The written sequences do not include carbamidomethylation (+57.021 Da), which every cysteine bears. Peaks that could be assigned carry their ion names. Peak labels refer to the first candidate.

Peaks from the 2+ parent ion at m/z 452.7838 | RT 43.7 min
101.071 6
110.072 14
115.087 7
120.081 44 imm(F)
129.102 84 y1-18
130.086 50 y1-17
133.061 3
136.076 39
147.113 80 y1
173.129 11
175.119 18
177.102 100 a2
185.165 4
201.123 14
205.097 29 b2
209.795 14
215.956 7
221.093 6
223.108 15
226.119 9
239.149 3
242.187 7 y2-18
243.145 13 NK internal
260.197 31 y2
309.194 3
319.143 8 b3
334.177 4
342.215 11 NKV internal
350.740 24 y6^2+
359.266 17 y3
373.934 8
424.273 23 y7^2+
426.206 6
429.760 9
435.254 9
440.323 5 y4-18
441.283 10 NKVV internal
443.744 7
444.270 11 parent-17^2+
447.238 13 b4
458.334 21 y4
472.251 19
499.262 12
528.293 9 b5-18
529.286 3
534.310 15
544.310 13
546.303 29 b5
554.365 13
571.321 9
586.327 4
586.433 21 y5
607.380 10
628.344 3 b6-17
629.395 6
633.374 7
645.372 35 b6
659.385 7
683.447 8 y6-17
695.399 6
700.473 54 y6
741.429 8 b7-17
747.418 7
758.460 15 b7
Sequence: GFNKVVLK
Confidence in the match: 0.99
Mods: none
Molecular formula: C43H73N11O10
Precursor mass error: -1.3 ppm
Intensity explained: 69%
Protein: DNA-dependent protein kinase catalytic subunit (PRKDC, P78527)
Protein's organism: Homo sapiens
Observed mass: 903.553 Da

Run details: Organism of origin: Homo sapiens. Enzymatic digestion was performed using trypsin. Dissociation method: HCD.